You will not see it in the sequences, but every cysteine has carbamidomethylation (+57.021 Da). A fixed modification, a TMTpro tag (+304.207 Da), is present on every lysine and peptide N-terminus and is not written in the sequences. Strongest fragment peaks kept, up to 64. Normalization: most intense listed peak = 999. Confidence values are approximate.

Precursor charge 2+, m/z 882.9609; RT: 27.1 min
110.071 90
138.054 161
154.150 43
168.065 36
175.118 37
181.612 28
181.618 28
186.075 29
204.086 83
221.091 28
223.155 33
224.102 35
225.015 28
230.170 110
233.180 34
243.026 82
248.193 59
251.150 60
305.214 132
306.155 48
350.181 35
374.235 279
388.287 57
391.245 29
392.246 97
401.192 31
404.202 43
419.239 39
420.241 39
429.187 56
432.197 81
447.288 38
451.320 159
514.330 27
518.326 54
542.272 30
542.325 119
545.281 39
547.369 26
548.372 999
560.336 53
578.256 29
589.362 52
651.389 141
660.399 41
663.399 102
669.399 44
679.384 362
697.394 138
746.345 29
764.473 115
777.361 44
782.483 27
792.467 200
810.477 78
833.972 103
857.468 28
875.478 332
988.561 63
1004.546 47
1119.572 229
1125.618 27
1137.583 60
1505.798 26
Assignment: S[Phospho]PAHLPDDPK
Posterior probability: 0.99
Modified residues: phosphorylation on S1
Elemental formula: C63[13C]14H124N15[15N]4O25P
Error: -1.8 ppm
Matched intensity: 55%
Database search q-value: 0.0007
Cleavage: one end was not made by the enzyme
Residues the ladder does not order: S1-A3, P6-D7
Annotated peaks:
mz,ion
110.071,Imm-H
223.155,int HL-CO
251.150,int HL
305.214,tag ion
306.155,int PAH
419.239,int PAHL
451.320,y1
542.325,b3-H3PO4
548.372,y2
663.399,y3
679.384,b4-H3PO4
777.361,b4
792.467,b5-H3PO4
833.972,parent-H3PO4²⁺
857.468,y5-H2O
875.478,y5
988.561,y6
1004.546,b7-H3PO4
1119.572,b8-H3PO4
1125.618,y7

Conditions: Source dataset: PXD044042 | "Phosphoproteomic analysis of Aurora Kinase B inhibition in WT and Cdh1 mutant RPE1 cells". The sample derives from Homo sapiens. Sample conditions: strain: RPE1; material: cells; tmt mix: wild type and Cdh1 mutant, barasertib and untreated. The sample was digested using trypsin. The peptide ions were fragmented by HCD; the mass spectrometer was Orbitrap Eclipse.